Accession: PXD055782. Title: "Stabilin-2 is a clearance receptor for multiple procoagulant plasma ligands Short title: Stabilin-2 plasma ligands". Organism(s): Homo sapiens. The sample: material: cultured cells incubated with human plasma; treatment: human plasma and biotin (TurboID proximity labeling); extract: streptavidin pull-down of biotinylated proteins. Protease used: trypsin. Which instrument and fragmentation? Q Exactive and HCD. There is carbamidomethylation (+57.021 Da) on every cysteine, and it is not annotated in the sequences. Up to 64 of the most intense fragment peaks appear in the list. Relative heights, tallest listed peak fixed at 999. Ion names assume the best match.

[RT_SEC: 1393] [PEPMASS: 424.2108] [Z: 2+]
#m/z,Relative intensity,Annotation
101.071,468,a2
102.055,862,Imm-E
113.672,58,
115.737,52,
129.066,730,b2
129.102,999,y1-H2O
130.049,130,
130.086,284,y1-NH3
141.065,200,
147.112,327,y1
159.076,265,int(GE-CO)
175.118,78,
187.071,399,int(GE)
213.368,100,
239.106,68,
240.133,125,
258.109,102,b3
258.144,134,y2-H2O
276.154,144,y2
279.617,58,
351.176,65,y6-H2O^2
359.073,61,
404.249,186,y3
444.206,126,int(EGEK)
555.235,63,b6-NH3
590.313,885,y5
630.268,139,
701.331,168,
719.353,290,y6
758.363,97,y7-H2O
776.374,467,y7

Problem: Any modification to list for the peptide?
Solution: No reportable modification.

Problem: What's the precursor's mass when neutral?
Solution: A neutral mass of 846.407 Da follows from (m/z − 1.00728) × 2.

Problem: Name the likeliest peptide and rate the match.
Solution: AGEGEKEK - secure, 99%

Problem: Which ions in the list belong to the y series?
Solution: y1, y2, y3, y5, y6 and y7.